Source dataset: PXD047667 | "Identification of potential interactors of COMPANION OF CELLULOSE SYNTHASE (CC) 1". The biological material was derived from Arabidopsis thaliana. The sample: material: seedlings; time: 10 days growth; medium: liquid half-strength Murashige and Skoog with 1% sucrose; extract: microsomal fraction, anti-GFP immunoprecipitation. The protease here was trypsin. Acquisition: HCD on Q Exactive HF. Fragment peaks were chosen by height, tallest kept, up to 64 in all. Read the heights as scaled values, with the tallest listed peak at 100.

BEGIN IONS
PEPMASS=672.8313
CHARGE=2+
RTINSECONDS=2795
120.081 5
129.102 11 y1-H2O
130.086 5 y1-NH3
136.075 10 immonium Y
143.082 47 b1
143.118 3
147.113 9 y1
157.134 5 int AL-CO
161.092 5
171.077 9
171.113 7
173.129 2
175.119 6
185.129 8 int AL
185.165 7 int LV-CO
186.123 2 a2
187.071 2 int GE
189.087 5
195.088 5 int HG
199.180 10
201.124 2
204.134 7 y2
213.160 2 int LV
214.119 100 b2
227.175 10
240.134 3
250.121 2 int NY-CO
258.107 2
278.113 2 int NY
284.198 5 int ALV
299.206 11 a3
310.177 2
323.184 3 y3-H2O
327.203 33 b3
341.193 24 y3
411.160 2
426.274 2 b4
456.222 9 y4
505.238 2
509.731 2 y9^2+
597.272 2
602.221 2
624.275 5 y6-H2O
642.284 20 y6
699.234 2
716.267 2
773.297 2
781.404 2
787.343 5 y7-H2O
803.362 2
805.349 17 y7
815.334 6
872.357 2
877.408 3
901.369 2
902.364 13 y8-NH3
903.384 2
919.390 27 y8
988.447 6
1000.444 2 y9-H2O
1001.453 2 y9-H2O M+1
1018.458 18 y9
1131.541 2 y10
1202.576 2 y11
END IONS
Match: [Carbamyl]-VALVNYGEDHGK (90%)
Modified residues: carbamylation on the N-terminus
Elemental formula: C58H89N17O20
Calculated mass: 1343.6470 Da
Mass error: +0.8 ppm
Bonds covered: 10 of 11
Measured neutral mass: 1343.648 Da
Order not shown by the fragments: G7-E8